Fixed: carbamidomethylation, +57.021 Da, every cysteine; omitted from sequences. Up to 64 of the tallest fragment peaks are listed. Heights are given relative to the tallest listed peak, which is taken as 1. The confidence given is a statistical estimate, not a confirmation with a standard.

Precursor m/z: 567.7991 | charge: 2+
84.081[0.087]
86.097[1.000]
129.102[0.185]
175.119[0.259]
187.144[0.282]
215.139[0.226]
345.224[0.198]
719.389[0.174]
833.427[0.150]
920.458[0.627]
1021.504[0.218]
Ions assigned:
- Imm-L/I, 86.097
- y1, 175.119
- a2, 187.144
- b2, 215.139
- y3, 345.224
- y6, 719.389
- y7, 833.427
- y8, 920.458
- y9, 1021.504
Top hit: ITSNCTIGLR, probability 0.99
Modifications: only the fixed ones
Monoisotopic mass: 1133.5863 Da
Share of listed intensity explained: 92%
Bonds covered: 6 of 9
Protein: Ubiquitin carboxyl-terminal hydrolase 22 (USP22, Q9UPT9)
Precursor neutral mass: 1133.584 Da
Stretches of unproven order: C5-I7, G8-L9

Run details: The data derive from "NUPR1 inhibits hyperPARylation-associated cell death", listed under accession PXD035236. The material is from Homo sapiens. The sample: strain: MiaPaCa-2; material: cell lysate immunoprecipitate; treatment: control (complete DMEM); time: 24 h; extract: anti-GFP immunoprecipitation (GFP-Trap). Protease used: trypsin. Mass spectrometer: Q Exactive Plus. Fragmentation method: HCD.